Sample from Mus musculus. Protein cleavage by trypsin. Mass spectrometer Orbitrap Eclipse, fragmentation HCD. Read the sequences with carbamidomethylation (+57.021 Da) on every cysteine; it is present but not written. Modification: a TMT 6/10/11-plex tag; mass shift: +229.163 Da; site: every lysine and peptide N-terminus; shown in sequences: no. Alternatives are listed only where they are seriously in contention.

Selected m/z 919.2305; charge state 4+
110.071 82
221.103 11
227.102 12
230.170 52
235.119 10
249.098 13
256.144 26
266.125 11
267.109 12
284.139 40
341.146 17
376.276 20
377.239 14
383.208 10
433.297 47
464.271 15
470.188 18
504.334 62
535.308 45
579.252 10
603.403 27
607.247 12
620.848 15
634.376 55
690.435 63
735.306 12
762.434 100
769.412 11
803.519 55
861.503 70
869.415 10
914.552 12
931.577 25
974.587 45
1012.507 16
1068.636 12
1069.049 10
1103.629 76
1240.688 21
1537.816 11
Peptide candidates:
  FSAVQVLEHPWVNDDGLPENEHQLSVAGK - very high
Elemental formula: C159[13C]8H255N41[15N]2O50
Monoisotopic mass: 3672.8942 Da
Precursor mass error: -0.4 ppm
Bonds covered: 19 of 28
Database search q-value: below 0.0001
From protein: Serine/threonine-protein kinase DCLK1 (Dclk1, Q9JLM8)
Organism: Mus musculus
Order taken from the database: P10-G16, P18-E21
Fragment ions: 376.276 = y1, 433.297 = y2, 504.334 = y3, 603.403 = y4, 690.435 = y5, 803.519 = y6, 931.577 = y7, 1068.636 = y8, 1537.816 = y12, 769.412 = y12^2, 377.239 = b1, 464.271 = b2, 535.308 = b3, 634.376 = b4, 762.434 = b5, 861.503 = b6, 974.587 = b7, 1103.629 = b8, 1240.688 = b9, 620.848 = b9^2, 1012.507 = b16^2, 1069.049 = b17^2, 914.552 = y7-17, 227.102 = internal PE, 235.119 = internal HP, 249.098 = internal EH-18, 256.144 = internal PW-28, 266.125 = internal HQ, 267.109 = internal EH, 284.139 = internal PW, 341.146 = internal PEN, 383.208 = internal PWV, 470.188 = internal PENE, 607.247 = internal PENEH, 735.306 = internal PENEHQ, 110.071 = H immonium, 230.170 = intact tag